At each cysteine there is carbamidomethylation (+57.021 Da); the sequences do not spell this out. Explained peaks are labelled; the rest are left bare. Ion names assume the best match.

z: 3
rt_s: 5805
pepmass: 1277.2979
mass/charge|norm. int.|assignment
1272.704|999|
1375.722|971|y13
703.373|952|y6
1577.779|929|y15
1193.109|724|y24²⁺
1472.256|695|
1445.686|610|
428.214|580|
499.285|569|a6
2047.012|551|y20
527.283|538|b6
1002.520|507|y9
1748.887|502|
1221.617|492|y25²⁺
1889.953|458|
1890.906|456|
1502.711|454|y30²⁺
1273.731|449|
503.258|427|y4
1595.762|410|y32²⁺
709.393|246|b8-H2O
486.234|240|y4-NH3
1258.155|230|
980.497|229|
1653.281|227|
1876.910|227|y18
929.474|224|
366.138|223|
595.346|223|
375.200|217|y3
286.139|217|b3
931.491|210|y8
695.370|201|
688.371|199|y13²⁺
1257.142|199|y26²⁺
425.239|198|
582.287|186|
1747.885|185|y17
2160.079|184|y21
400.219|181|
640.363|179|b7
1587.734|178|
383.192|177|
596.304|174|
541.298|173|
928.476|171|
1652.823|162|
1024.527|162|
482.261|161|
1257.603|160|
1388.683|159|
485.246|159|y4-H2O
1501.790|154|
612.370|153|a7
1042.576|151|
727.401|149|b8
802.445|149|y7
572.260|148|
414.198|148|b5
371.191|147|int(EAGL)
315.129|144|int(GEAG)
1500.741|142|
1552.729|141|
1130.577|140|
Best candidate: VGEAGLLSVDCSEAGPGALGLEAVSDSGTKAEVSIQNNK
Reliability: 99%
Modifications: only the fixed ones
Molecular formula: C159H265N45O62S
Explained intensity: 54%
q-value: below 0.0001
Protein: Filamin-B (FLNB, O75369)
Species: Homo sapiens
Residues whose order the peaks leave open: V1-E3, A4-G5, D10-E13, P16-A18, G20-L21, A23-V24, S25-D26, S27-K30, S34-I35, N37-K39

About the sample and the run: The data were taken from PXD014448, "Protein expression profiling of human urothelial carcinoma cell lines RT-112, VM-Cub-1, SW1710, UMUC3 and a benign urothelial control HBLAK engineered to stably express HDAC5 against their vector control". In terms of species, the sample is from Homo sapiens. Experimental condition: strain: RT-112; material: cultured cells; genotype: empty vector control; health: urothelial carcinoma; medium: DMEM GlutaMAX with 10% fetal calf serum. Proteins were digested with trypsin. The instrument in this experiment was Q Exactive; ions were fragmented by HCD.